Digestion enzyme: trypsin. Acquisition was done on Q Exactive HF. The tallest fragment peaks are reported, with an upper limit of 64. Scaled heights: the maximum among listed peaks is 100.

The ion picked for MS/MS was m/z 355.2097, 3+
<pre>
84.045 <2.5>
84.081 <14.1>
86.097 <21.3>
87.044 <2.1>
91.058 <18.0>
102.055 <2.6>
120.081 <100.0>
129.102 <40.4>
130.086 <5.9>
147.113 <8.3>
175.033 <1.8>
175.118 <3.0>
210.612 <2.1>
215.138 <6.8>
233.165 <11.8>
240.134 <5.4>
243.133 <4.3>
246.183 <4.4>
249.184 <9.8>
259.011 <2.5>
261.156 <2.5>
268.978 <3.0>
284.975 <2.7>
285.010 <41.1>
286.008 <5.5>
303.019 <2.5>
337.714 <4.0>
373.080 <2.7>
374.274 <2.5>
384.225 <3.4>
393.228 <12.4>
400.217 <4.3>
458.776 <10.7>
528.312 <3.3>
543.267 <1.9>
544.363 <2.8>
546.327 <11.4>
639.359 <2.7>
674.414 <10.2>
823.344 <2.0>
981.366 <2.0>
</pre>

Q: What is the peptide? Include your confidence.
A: FLEKGDKVK
Confidence: confident, 99%

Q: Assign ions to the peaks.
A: 84.045: imm E-H2O; 84.081: imm K-NH3; 86.097: imm L/I; 102.055: imm E; 120.081: imm F; 129.102: y1-H2O; 130.086: y1-NH3; 147.113: y1; 215.138: LE-CO internal; 233.165: a2; 243.133: LE internal; 246.183: y2; 261.156: b2; 337.714: y6++; 374.274: y3; 393.228: y7-H2O++; 400.217: GDKV internal; 458.776: y8++; 528.312: y5-H2O; 546.327: y5; 674.414: y6

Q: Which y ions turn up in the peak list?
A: y1, y2, y3, y5, y6 and y8.

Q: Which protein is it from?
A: Translation initiation factor IF-3 (infC, A0ABN3ZDV7), residues 104 to 112.

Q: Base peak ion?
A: That's imm F at m/z 120.081, in other words the immonium ion of phenylalanine.

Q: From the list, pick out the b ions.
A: b2.